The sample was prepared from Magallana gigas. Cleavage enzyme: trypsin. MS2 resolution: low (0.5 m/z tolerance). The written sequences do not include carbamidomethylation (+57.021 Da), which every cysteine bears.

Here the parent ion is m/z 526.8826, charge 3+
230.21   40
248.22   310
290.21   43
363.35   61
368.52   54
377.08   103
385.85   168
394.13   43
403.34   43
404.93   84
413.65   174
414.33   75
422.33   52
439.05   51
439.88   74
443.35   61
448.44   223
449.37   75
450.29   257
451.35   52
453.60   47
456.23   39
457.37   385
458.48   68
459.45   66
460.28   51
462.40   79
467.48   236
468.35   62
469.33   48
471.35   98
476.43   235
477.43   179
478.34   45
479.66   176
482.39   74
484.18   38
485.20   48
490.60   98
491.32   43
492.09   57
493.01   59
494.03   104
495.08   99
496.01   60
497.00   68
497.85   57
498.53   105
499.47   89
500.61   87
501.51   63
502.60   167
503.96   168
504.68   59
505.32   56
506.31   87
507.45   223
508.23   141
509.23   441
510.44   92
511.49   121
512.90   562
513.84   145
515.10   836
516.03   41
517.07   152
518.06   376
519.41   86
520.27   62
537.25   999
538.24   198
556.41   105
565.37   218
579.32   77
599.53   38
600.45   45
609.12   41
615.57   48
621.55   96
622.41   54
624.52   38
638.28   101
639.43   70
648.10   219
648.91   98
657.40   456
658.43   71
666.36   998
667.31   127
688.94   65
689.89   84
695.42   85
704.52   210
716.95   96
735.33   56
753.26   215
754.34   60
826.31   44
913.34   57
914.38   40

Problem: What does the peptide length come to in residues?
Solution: The peptide is 14 residues long.

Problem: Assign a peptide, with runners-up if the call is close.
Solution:
1) GNLHTDDCESSDTK (prob. 0.99)

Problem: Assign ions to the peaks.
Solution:
248.22 → y(2)
450.29 → y(4)
537.25 → y(5)
666.36 → y(6)
826.31 → y(7)
413.65 → y(7) 2+
471.35 → y(8) 2+
579.32 → y(10) 2+
648.10 → y(11) 2+
704.52 → y(12) 2+
422.33 → b(4)
638.28 → b(6)
913.34 → b(8)
457.37 → b(8) 2+
565.37 → b(10) 2+
716.95 → b(13) 2+
230.21 → y(2)-H2O
505.32 → b(5)-H2O
506.31 → b(5)-NH3
512.90 → b(9)-H2O 2+
556.41 → b(10)-H2O 2+
657.40 → b(12)-H2O 2+
451.35 → y(4) 13C
538.24 → y(5) 13C
667.31 → y(6) 13C
914.38 → b(8) 13C